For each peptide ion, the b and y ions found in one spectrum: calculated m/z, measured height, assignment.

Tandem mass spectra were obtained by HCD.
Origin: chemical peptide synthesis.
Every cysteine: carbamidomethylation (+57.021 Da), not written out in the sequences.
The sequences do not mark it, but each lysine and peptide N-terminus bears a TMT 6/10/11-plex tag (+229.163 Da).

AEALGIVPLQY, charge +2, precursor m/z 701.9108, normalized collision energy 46
671.393/999(b5) 501.287/360(b3) 614.371/300(b4) 430.250/290(b2) 784.477/200(b6)
301.207/80(b1) 182.081/70(y1) 883.545/30(b7) 310.140/20(y2)

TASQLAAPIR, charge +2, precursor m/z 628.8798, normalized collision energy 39
175.119/999(y1) 617.346/460(b4) 331.218/370(b1) 801.467/330(b6) 872.504/320(b7)
385.256/250(y3) 730.430/250(b5) 402.255/210(b2) 926.542/160(y9) 489.287/140(b3)
527.330/130(y5) 456.293/120(y4) 855.505/120(y8) 640.414/90(y6) 1082.641/50(b9)
768.473/40(y7) 288.203/30(y2) 969.557/10(b8)

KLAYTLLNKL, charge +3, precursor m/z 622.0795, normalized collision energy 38
518.334/999(b5(2+)) 574.876/714(b6(2+)) 603.403/714(y3) 386.278/666(b3(2+)) 467.810/571(b4(2+))
716.487/523(y4) 631.418/380(b7(2+)) 350.760/333(b2(2+)) 489.360/238(y2) 829.571/238(y5)
294.218/190(b1(2+)) 688.439/190(b8(2+)) 930.619/190(y6) 587.428/95(b1) 771.549/95(b3)
1035.660/95(b5) 1093.682/95(y7) 1148.744/95(b6) 547.345/48(y7(2+)) 934.613/48(b4)
1164.719/48(y8) 1261.828/48(b7)

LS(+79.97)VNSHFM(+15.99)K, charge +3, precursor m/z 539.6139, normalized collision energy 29
523.311/999(y2) 474.231/929(b6(2+)) 670.380/929(y3) 376.276/609(y1) 404.223/480(y4(2+))
554.295/410(y7(2+)) 335.693/320(y3(2+)) 447.739/270(y5(2+)) 547.765/260(b7(2+)) 723.364/190(b4)
510.253/170(b2) 504.760/160(y6(2+)) 343.254/130(b1) 810.396/120(b5) 621.283/100(b8(2+))

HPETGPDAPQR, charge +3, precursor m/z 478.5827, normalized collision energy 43
367.229/999(b1) 471.267/589(y4) 175.119/290(y1) 400.230/220(y3) 586.294/190(y5)
841.416/100(y8) 740.369/90(y7) 297.166/80(b3(2+)) 593.324/80(b3) 683.347/80(y6)
342.177/60(y6(2+)) 184.118/40(b1(2+)) 232.645/30(b2(2+)) 303.178/30(y2) 200.619/20(y3(2+))
482.240/20(b7(2+)) 751.394/20(b5) 970.459/20(y9) 347.690/10(b4(2+)) 376.200/10(b5(2+))
694.372/10(b4)

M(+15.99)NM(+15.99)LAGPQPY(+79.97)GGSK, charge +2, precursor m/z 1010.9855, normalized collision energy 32
917.433/999(y6) 1199.566/480(y9) 376.276/250(y1) 577.351/250(y4) 822.405/240(b5)
1142.544/240(y8) 1270.603/220(y10) 1104.538/160(b8) 377.206/140(b1) 520.329/120(y3)
751.368/120(b4) 463.308/110(y2) 879.427/110(b6) 491.249/90(b2) 638.284/90(b3)
1383.687/70(y11) 820.380/30(y5) 600.287/20(y9(2+)) 635.805/20(y10(2+)) 571.776/10(y8(2+))

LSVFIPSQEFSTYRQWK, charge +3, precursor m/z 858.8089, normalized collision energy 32
676.423/999(b4) 893.460/779(y12(2+)) 789.507/729(b5) 1785.912/559(y12) 529.355/539(b3)
343.254/529(b1) 430.286/450(b2) 376.276/400(y1) 672.867/200(y8(2+)) 562.355/190(y2)
690.414/160(y3) 1023.536/140(y14(2+)) 1116.586/140(y16(2+)) 950.002/130(y13(2+)) 1197.658/100(y7)
1344.726/90(y8) 1073.070/70(y15(2+)) 1688.859/70(y11) 505.293/50(y5(2+)) 1230.693/50(b9)
801.417/40(y10(2+)) 1009.578/40(y5) 1110.626/40(y6) 1898.996/40(y13) 1473.769/30(y9)
1601.827/30(y10) 599.333/20(y7(2+)) 943.006/20(b14(2+))

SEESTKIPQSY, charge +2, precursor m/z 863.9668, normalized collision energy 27
617.358/999(b7(2+)) 1233.709/569(b7) 494.225/440(y4) 729.914/440(b9(2+)) 773.430/360(b10(2+))
560.816/260(b6(2+)) 1120.625/220(b6) 575.287/90(b3) 1152.646/80(y8) 446.245/70(b2)
1281.689/60(y9) 964.567/50(y6) 317.202/40(b1) 607.309/40(y5) 665.885/40(b8(2+))
763.367/40(b5) 1410.731/40(y10) 1065.614/30(y7) 662.319/20(b4) 397.172/10(y3)

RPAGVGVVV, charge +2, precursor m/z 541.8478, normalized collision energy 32
483.308/999(b8(2+)) 433.774/739(b7(2+)) 866.541/280(b7) 217.155/240(y2) 384.240/140(b6(2+))
767.473/80(b6) 386.271/60(b1) 118.086/50(y1) 965.609/40(b8) 355.729/20(b5(2+))
697.424/20(y8) 710.451/20(b5)

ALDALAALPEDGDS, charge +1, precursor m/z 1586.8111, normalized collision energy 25
968.598/999(b8) 855.514/579(b7) 784.477/260(b6) 713.440/180(b5) 529.318/170(b3)
619.221/80(y6) 1309.720/80(b11) 600.355/70(b4) 1481.769/40(b13) 414.291/30(b2)
732.305/30(y7) 1194.693/20(b10) 301.207/10(b1)

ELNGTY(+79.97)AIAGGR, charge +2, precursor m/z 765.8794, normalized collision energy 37
945.419/999(y9) 359.213/889(b1) 472.297/420(b2) 175.119/340(y1) 289.162/320(y3)
360.199/320(y4) 1059.462/240(y10) 586.340/170(b3) 1058.476/140(b7) 1172.546/140(y11)
232.140/100(y2) 473.283/80(y5) 544.320/70(y6) 987.439/70(b6) 787.350/60(y7)
888.398/60(y8) 643.361/40(b4) 1171.560/40(b8) 1242.597/30(b9) 530.235/20(y10(2+))

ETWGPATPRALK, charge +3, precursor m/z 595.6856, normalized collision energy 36
703.361/999(b4) 713.922/739(y11(2+)) 359.213/565(b1) 560.397/521(y3) 376.276/434(y1)
570.359/391(y9(2+)) 663.398/391(y10(2+)) 871.451/391(b6) 460.260/348(b2) 489.360/304(y2)
646.340/304(b3) 972.499/304(b7) 407.279/261(y5(2+)) 613.330/217(b9(2+)) 541.848/174(y8(2+))
705.391/130(b11(2+)) 1082.688/87(y8) 457.803/43(y6(2+)) 648.849/43(b10(2+)) 813.551/43(y5)

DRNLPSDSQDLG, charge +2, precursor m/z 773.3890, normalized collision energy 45
514.272/999(b7(2+)) 345.197/270(b1) 1027.537/250(b7) 615.341/160(b3) 501.298/150(b2)
456.759/110(b6(2+)) 679.331/110(b10(2+)) 557.788/80(b8(2+)) 621.817/80(b9(2+)) 189.123/70(y2)
728.425/70(b4) 912.510/40(b6) 1114.569/30(b8) 1357.655/20(b10)